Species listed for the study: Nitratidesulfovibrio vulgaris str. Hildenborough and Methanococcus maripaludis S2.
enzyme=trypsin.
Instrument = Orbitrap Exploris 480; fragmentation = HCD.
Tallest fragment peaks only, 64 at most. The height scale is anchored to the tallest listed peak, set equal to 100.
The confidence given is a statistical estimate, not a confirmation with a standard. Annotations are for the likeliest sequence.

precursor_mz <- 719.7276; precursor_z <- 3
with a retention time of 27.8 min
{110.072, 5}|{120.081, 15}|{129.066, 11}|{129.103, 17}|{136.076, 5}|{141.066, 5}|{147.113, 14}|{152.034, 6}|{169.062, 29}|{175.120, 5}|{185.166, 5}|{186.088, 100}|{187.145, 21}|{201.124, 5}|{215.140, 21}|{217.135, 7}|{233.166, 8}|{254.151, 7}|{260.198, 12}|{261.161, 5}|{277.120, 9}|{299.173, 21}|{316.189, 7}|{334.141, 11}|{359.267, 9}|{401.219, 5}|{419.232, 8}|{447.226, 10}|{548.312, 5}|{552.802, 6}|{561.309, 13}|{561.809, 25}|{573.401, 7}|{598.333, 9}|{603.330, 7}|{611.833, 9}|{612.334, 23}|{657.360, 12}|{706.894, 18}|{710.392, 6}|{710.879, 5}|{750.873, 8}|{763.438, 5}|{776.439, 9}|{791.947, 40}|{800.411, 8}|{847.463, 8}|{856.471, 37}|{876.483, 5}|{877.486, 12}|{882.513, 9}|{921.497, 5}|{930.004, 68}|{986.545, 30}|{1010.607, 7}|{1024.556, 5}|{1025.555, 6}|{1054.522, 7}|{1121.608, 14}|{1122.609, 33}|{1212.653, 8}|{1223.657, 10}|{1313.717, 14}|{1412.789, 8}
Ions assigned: {"110.072": "imm H", "120.081": "imm F", "129.103": "y1-H2O", "147.113": "y1", "169.062": "b2-NH3", "186.088": "b2", "187.145": "TI-CO internal", "201.124": "VT internal", "215.140": "TI internal", "233.166": "IF-CO internal", "260.198": "y2", "261.161": "IF internal", "277.120": "FE internal", "299.173": "b3", "334.141": "FEG internal", "359.267": "y3", "447.226": "IFEG internal", "573.401": "y5", "657.360": "y12^2+", "706.894": "y13^2+", "763.438": "y14^2+", "791.947": "y15^2+", "847.463": "y16-H2O^2+", "856.471": "y16^2+", "882.513": "y8", "921.497": "y17-NH3^2+", "930.004": "y17^2+", "986.545": "y18^2+", "1010.607": "y9", "1313.717": "y12", "1412.789": "y13"}
Hits:
1. GQIFEGIVTSDKGHDTIVIK	99%
PTMs: none
Formula: C96H157N25O31
Monoisotopic mass: 2156.1477 Da
Precursor mass error: +6.1 ppm
Share of listed intensity explained: 66%
Backbone bonds with an ion: 13 of 19
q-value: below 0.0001
Source protein: Small ribosomal subunit protein uS17 (rps17, Q6LXE4)
Location: 30-49
Organism: Methanococcus maripaludis
Precursor neutral mass: 2156.161 Da
Residues the ladder does not order: G1-Q2, T9-D11, G13-D15, T16-I17